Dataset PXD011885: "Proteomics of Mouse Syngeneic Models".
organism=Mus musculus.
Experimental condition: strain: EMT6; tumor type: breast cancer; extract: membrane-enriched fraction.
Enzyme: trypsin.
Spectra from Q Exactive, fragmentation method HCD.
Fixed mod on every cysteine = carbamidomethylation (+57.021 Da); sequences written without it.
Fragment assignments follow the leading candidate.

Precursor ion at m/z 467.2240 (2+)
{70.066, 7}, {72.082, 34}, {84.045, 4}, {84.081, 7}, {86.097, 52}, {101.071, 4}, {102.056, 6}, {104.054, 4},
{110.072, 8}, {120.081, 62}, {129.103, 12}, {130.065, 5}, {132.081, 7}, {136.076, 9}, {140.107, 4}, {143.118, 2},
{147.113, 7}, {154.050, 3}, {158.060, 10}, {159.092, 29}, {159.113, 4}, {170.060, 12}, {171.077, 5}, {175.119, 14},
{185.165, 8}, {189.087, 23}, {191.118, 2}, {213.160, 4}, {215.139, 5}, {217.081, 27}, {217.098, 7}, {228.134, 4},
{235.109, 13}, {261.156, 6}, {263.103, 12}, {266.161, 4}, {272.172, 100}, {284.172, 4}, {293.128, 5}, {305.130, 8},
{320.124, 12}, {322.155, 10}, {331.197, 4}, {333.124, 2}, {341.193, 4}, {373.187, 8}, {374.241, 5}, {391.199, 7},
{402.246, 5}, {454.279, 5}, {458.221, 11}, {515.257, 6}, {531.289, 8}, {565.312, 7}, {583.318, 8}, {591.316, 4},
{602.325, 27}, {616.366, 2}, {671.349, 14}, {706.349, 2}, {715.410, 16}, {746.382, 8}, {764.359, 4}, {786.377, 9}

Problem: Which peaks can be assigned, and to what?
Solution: y1 +R at 175.119; y2 +P at 272.172; y4 +QD at 515.257; y6 +GV at 671.349; y7 +D at 786.377; b2 +FD at 263.103; b3 +G at 320.124; a2 at 235.109; precursor-H2O^2 at 458.221; internal VQ at 228.134; imm. P at 70.066; imm. V at 72.082; imm. Q-NH3 at 84.045; imm. Q at 101.071; imm. F at 120.081

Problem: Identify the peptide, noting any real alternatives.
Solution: FDGVQDPR (99%)
Probable co-eluting peptide: SEIAELNR (2+), giving b2 at 217.081; y3 at 402.246; y4 at 531.289; y5 at 602.325; y6 at 715.410